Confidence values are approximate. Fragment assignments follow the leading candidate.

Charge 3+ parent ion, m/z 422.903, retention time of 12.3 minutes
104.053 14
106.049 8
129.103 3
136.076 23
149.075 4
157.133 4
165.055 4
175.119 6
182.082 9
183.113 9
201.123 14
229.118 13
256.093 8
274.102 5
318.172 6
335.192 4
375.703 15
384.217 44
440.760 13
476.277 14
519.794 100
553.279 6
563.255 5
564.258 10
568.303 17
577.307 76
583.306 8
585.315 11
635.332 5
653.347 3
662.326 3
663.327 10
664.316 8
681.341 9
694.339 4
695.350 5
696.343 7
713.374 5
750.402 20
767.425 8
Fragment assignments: 175.119 is y1, 767.425 is y7, 384.217 is y7++, 440.760 is y8++, 476.277 is y9++, 519.794 is y10++, 577.307 is y11++, 229.118 is b2, 653.347 is y6-NH3, 750.402 is y7-NH3, 375.703 is y7-NH3++, 568.303 is y11-H2O++, 201.123 is a2, 256.093 is DSA-H2O internal, 274.102 is DSA internal
ID: LDSAIPGRQPGR, very strong
Protein: 2-alkenal reductase (Amuc_0669, B2UPX1) | Position in protein: 507-518 | Taxon: Akkermansia muciniphila | Order not shown by the fragments: P6-G11

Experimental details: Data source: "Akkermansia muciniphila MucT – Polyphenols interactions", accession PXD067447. Sample organism: Akkermansia muciniphila ATCC BAA-835. Sample conditions: strain: MucT (ATCC BAA-835); material: cells; medium: basal medium; treatment: vehicle control; time: 21 h. The peptides result from digestion with trypsin. Mass spectrometer Orbitrap Exploris 480, fragmentation HCD.